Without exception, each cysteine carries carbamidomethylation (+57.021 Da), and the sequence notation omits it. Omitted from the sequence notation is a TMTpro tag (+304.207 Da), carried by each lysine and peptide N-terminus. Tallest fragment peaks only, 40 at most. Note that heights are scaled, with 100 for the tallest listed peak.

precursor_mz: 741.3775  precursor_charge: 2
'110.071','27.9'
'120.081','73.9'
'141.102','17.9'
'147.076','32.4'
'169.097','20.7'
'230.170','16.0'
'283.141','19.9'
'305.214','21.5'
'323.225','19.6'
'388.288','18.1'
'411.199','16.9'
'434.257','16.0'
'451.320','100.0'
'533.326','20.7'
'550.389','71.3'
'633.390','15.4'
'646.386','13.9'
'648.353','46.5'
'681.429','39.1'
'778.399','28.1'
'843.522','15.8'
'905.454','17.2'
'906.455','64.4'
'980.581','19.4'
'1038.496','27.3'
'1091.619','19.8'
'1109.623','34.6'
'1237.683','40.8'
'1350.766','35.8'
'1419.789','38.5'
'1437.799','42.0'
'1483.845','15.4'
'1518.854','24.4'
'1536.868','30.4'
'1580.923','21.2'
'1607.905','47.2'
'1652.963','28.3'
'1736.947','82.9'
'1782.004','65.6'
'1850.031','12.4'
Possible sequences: {"EVDEQMLSVQ": "60%", "anything else": "40%"}
Measured neutral mass: 1480.740 Da
Assigned peaks: 147.076 = y1+, 434.257 = b1+, 533.326 = b2+, 648.353 = b3+, 905.454 = b5+, 305.214 = tag ion

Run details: Sample species: Rattus norvegicus. Experimental condition: material: hippocampus; time: aged (70 weeks old at start); tmt mix: ethanol gavage and water gavage rats; fraction: 8. Proteolytic enzyme: trypsin. Instrument for these spectra: Q Exactive HF.